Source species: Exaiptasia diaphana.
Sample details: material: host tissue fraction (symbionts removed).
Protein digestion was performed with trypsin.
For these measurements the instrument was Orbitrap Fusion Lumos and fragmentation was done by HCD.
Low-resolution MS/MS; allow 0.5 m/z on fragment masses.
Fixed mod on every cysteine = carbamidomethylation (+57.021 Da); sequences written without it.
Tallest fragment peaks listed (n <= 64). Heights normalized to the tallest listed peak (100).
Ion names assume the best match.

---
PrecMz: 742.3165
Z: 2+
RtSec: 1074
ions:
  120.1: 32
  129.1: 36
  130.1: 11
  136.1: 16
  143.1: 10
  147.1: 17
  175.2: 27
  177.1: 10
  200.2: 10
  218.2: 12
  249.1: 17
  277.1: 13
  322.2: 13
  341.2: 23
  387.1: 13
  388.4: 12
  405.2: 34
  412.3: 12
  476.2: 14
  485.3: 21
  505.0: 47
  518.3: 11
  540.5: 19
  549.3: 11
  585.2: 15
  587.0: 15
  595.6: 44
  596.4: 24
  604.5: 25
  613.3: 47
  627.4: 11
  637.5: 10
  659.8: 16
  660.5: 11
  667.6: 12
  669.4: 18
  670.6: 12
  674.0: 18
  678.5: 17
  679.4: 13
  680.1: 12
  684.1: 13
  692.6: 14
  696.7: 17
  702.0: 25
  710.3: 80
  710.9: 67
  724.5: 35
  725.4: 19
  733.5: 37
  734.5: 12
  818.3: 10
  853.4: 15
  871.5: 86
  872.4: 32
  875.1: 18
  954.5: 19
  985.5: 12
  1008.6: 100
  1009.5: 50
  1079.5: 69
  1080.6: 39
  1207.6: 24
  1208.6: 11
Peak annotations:
ion	m/z
y1+	175.2
y2+	322.2
y3+	485.3
y6+	871.5
y7+	1008.6
y7++	505.0
y8+	1079.5
y8++	540.5
y9+	1207.6
y9++	604.5
b2+	277.1
b3+	405.2
b4+	476.2
b3-H2O+	387.1
b7-H2O+	853.4
a2+	249.1
y4+ or b5+	613.3
parent-H2O++	733.5
imm(Y)	136.1
y6+ M+1	872.4
y7+ M+1	1009.5
y8+ M+1	1080.6
y9+ M+1	1208.6
Peptide: M[Oxidation]EQAHEEQYFR, probability 99%
Modifications: oxidation on M1
Calculated monoisotopic mass: 1482.6198 Da
Source protein: Mitochondrial ATPase inhibitor (A0A913X3P9)
Order taken from the database: M1-E2, E6-Q8